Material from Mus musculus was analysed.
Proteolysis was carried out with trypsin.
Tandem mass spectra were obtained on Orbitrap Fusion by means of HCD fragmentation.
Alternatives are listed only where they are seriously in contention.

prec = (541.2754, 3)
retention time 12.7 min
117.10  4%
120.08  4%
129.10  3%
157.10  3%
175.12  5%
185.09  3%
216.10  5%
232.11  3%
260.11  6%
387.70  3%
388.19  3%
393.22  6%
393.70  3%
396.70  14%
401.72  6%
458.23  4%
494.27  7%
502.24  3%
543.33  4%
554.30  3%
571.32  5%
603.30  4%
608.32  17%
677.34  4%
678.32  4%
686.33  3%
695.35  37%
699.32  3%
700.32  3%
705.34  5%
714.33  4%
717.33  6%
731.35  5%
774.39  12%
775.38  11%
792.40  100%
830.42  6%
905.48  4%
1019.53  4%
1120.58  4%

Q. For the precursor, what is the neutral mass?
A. It is 1620.804 Da, since (m/z − 1.00728) × 3 gives that value.

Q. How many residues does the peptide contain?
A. Residues: 13.

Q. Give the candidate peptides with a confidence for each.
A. VC[+57.0215]K[+114.0429]TNLPSNTAFR [high]

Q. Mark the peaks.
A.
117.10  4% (unknown)
120.08  4% (Imm-F)
129.10  3% (unknown)
157.10  3% (internal-PS-CO)
175.12  5% (y1)
185.09  3% (internal-PS)
216.10  5% (internal-TN)
232.11  3% (a2)
260.11  6% (b2)
387.70  3% (y7-H2O^2)
388.19  3% (y7-NH3^2)
393.22  6% (y3)
393.70  3% (unknown)
396.70  14% (y7^2)
401.72  6% (unknown)
458.23  4% (internal-K[+114.0429]TN)
494.27  7% (y4)
502.24  3% (b3)
543.33  4% (unknown)
554.30  3% (unknown)
571.32  5% (internal-K[+114.0429]TNL)
603.30  4% (b4)
608.32  17% (y5)
677.34  4% (y6-H2O)
678.32  4% (y6-NH3)
686.33  3% (unknown)
695.35  37% (y6)
699.32  3% (b5-H2O)
700.32  3% (unknown)
705.34  5% (unknown)
714.33  4% (unknown)
717.33  6% (b5)
731.35  5% (unknown)
774.39  12% (y7-H2O)
775.38  11% (y7-NH3)
792.40  100% (y7)
830.42  6% (b6)
905.48  4% (y8)
1019.53  4% (y9)
1120.58  4% (y10)

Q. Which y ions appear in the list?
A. y1, y3, y4, y5, y6, y7, y8, y9 and y10.

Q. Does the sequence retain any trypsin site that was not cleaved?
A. Missed cleavages: none.

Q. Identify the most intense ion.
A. At m/z 792.40: y7, corresponding to the last 7 residues (PSNTAFR), charge 1+.

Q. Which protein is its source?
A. Aldehyde oxidase 3 (Aox3, G3X982), residues 905 to 917.